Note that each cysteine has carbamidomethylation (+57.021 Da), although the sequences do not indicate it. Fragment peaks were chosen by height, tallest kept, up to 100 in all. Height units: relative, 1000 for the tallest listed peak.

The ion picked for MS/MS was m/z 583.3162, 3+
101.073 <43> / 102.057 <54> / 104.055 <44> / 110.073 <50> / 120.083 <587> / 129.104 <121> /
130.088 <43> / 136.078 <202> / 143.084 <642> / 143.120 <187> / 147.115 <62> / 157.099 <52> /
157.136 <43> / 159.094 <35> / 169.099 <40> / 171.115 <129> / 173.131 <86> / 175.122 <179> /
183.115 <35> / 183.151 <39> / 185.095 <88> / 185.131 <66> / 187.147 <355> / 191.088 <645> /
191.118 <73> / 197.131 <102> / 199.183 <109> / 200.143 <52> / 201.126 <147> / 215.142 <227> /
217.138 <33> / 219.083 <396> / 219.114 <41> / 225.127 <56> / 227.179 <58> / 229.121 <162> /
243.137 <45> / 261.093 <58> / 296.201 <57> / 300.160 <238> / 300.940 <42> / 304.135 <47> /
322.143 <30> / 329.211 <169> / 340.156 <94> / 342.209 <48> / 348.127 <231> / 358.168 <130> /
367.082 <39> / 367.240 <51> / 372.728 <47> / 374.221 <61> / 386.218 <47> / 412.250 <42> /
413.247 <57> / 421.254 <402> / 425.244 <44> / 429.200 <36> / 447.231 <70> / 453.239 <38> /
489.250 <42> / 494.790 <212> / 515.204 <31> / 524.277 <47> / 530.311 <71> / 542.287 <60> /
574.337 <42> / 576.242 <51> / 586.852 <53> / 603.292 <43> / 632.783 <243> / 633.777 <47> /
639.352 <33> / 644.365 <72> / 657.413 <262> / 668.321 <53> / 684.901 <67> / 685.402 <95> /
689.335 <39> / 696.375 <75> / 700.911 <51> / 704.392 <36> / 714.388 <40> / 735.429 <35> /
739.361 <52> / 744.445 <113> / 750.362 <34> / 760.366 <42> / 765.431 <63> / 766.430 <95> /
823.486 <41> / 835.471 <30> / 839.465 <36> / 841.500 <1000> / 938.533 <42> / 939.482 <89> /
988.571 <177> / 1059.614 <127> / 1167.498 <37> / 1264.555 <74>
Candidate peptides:
1. SMELDIAFPSPTGVKR	99%
Modified residues: none
Molecular formula: C77H126N20O24S
Mass error: +16.8 ppm
Explained intensity: 61%
Bonds covered: 10 of 15
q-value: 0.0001
From protein: ATP-dependent DNA helicase (pcrA, A0A2X0S2N2)
Observed mass: 1746.927 Da
Residues the ladder does not order: S1-M2, P11-K15
Identified fragments: 841.500 = y8 | 191.088 = a2 | 120.083 = imm F | 421.254 = y8^2 | 219.083 = b2 | 657.413 = y6 | 300.160 = int DIA | 348.127 = b3 | 215.142 = int EL-CO | 494.790 = y9^2 | 175.122 = y1 | 988.571 = y9 | 329.211 = y6^2 | 229.121 = int LD | 201.126 = int LD-CO | 358.168 = int ELD | 1059.614 = y10 | 129.104 = int GV-CO | 744.445 = y7 | 340.156 = int ELD-H2O | 185.095 = int PS | 644.365 = y12^2 | 530.311 = y10^2 | 447.231 = int DIAF | 185.131 = int IA | 765.431 = y14^2 | 261.093 = int ME | 413.247 = int LDIA | 225.127 = int EL-H2O | 102.057 = imm E | 586.852 = y11^2 | 157.099 = int GV | 576.242 = b5 | 700.911 = y13^2 | 342.209 = int LDI | 372.728 = y7^2 | 243.137 = int EL | 104.055 = imm M | 157.136 = int IA-CO | 760.366 = b7 | 412.250 = y8-H2O^2 | 219.114 = int AF | 823.486 = y8-H2O

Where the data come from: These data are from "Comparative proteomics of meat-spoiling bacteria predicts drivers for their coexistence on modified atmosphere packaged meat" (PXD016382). Conditions of this sample: material: bacterial cells; medium: meat simulation medium; time: exponential growth phase. For digestion, trypsin was used. Fragmentation was carried out by HCD, with Q Exactive HF-X as the instrument.